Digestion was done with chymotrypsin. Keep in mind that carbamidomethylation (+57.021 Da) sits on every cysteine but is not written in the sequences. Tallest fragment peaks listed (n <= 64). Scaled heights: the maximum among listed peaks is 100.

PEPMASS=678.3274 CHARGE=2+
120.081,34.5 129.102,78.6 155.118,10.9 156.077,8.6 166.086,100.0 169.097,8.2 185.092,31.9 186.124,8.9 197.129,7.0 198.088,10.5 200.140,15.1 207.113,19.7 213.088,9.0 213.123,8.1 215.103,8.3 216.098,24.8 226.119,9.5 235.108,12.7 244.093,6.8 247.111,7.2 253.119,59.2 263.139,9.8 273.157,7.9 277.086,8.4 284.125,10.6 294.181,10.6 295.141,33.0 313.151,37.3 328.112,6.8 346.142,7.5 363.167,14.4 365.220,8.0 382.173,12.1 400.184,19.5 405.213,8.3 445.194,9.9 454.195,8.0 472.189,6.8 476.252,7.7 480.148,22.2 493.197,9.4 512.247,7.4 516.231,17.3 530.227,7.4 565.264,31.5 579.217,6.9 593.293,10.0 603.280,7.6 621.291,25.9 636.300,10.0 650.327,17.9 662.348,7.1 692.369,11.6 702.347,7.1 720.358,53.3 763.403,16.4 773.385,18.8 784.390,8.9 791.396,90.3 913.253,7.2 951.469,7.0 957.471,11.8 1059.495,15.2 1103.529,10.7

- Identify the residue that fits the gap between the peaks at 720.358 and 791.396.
  Gap 71.038: alanine (A), residue mass 71.037.

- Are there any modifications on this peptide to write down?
  No modification to report.

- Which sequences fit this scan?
  1. KFESEVAPSQSF, 99%

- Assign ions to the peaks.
  y1+ = 166.086 | y2+ = 253.119 | y5+ = 565.264 | y6+ = 636.300 | b3+ = 405.213 | b5+ = 621.291 | b6+ = 720.358 | b7+ = 791.396 | y2-H2O+ = 235.108 | y3-H2O+ = 363.167 | b5-H2O+ = 603.280 | b6-H2O+ = 702.347 | b7-H2O+ = 773.385 | b9-H2O+ = 957.471 | a5+ = 593.293 | a7+ = 763.403 | internal AP = 169.097 | internal PS = 185.092 | internal SQ-H2O = 198.088 | internal SQ = 216.098 | internal PSQ-H2O = 295.141 | internal PSQ = 313.151 | internal PSQS = 400.184 | internal ESEV = 445.194 | internal FESE = 493.197 | immonium F = 120.081